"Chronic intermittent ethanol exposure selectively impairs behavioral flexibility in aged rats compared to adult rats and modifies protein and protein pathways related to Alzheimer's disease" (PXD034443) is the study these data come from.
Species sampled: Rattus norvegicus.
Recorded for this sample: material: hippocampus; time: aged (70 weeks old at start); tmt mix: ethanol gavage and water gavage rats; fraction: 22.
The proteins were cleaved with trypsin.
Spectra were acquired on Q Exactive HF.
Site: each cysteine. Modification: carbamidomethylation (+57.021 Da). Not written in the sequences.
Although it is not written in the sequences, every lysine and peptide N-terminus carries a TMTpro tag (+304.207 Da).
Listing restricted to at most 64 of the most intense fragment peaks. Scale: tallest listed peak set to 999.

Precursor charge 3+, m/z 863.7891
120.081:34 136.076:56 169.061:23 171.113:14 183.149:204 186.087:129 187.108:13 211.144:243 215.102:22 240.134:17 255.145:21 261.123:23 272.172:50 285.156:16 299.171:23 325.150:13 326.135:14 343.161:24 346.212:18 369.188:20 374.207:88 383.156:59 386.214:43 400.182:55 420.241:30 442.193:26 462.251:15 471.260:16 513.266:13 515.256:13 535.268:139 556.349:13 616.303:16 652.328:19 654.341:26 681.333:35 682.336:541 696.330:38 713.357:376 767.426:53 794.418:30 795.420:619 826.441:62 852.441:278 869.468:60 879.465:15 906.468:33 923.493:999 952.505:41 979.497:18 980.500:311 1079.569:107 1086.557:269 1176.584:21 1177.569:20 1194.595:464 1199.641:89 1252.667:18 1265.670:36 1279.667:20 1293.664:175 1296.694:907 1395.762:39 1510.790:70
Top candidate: DDFLGQVDVPLYPLPTENPR
Confidence in the match: confident, 99%
Modifications: only the fixed ones | Formula: C112[13C]7H182N26[15N]2O36 | Theoretical neutral mass: 2588.3447 Da | Precursor mass error: +0.3 ppm | Cleavages seen: 18 of 19 | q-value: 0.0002
Identified fragments: 272.172 = y2+; 386.214 = y3+; 515.256 = y4+; 616.303 = y5+; 713.357 = y6+; 826.441 = y7+; 923.493 = y8+; 462.251 = y8++; 1086.557 = y9+; 1199.641 = y10+; 1296.694 = y11+; 1395.762 = y12+; 1510.790 = y13+; 869.468 = y15++; 420.241 = b1+; 535.268 = b2+; 682.336 = b3+; 795.420 = b4+; 852.441 = b5+; 980.500 = b6+; 1079.569 = b7+; 1194.595 = b8+; 1293.664 = b9+; 255.145 = y2-NH3+; 369.188 = y3-NH3+; 696.330 = y6-NH3+; 906.468 = y8-NH3+; 1279.667 = y11-NH3+; 1176.584 = b8-H2O+; 1177.569 = b8-NH3+; 654.341 = a3+; 767.426 = a4+; 952.505 = a6+; 1265.670 = a9+; 171.113 = internal LG; 183.149 = internal PL-CO; 186.087 = internal GQ; 187.108 = internal VD-CO; 211.144 = internal PL; 215.102 = internal VD; 261.123 = internal YP; 285.156 = internal GQV; 299.171 = internal LGQ; 343.161 = internal QVD; 374.207 = internal PLY; 400.182 = internal GQVD; 442.193 = internal PTEN; 471.260 = internal PLYP; 652.328 = internal PLPTEN; 120.081 = Imm-F; 136.076 = Imm-Y